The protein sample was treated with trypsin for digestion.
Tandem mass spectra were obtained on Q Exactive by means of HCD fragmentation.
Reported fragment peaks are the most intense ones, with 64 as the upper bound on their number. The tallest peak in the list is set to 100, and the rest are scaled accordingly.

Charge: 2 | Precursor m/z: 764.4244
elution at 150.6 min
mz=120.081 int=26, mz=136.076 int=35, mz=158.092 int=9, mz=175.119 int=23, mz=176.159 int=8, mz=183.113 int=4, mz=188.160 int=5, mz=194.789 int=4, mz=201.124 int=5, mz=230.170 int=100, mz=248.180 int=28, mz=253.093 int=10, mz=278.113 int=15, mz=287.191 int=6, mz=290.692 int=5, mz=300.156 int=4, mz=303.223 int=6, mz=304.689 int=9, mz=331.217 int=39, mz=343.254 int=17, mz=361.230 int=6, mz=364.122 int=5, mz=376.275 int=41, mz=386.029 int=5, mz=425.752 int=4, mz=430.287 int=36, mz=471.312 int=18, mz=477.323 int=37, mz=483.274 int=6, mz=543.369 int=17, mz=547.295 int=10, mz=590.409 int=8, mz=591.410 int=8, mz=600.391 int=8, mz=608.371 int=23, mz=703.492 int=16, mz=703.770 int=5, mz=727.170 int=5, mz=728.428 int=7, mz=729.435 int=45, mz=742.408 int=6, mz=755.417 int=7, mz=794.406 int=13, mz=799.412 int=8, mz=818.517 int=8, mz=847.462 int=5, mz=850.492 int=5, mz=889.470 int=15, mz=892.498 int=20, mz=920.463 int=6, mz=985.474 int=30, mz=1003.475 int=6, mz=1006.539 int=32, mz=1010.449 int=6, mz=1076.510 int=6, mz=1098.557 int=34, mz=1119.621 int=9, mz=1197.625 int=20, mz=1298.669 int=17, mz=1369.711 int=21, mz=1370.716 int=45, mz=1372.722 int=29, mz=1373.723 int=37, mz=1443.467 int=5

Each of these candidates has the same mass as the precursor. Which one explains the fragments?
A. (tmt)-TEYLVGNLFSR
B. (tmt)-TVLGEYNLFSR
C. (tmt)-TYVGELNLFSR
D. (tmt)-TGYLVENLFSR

B

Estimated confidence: 99%
Ions assigned: 120.081 [F immonium], 136.076 [Y immonium], 158.092 [y1-NH3], 175.119 [y1], 230.170 [whole tag], 300.156 [int LGE], 303.223 [a1], 331.217 [b1], 430.287 [b2], 543.369 [b3], 600.391 [b4], 729.435 [b5], 755.417 [precursor-H2O^2], 799.412 [y6], 892.498 [b6], 985.474 [y8], 1006.539 [b7], 1098.557 [y9], 1119.621 [b8], 1197.625 [y10]